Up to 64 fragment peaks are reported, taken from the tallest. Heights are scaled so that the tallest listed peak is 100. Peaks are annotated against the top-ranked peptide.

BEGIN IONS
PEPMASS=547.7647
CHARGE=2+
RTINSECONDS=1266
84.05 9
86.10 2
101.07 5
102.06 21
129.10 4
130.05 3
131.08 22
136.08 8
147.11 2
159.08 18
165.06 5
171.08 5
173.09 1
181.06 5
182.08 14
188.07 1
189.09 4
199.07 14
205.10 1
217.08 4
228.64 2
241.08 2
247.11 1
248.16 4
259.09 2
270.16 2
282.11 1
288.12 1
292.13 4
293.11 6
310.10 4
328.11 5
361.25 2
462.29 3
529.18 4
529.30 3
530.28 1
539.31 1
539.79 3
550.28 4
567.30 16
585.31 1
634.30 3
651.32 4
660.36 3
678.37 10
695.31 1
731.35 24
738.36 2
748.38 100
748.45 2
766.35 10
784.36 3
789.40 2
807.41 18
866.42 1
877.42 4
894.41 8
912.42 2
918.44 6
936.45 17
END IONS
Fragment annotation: 147.11 y1 | 248.16 y2 | 361.25 y3 | 462.29 y4 | 678.37 y6 | 807.41 y7 | 936.45 y8 | 159.08 b2 | 288.12 b3 | 129.10 y1-H2O | 660.36 y6-H2O | 789.40 y7-H2O | 918.44 y8-H2O | 131.08 a2 | 84.05 imm(E-H2O) | 86.10 imm(L/I) | 102.06 imm(E)
Rank 1: SAEEESTLTK
Estimated confidence: very high
Other possibilities: none
Theoretical neutral mass: 1093.5139 Da
Matched intensity: 32%
Source protein: Hypoxia up-regulated protein 1 (HYOU1, Q9Y4L1)
Order not shown by the fragments: S1-A2, E5-S6
Probably co-isolated: ESEPGRGAQY/2 at m/z 547.25, with 182.08 y1 | 217.08 b2 | 651.32 y6 | 748.38 y7 | 784.36 b8 | 877.42 y8 | 912.42 b9

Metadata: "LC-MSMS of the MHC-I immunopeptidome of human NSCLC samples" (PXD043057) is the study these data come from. The sample material stems from Homo sapiens. Recorded for this sample: material: lung tumor tissue; clinical group: non-small cell lung carcinoma; extract: MHC class I immunoprecipitation (W6/32), eluted peptides. Digestion protocol: none (no protease). Mass spectrometer used: orbitrap.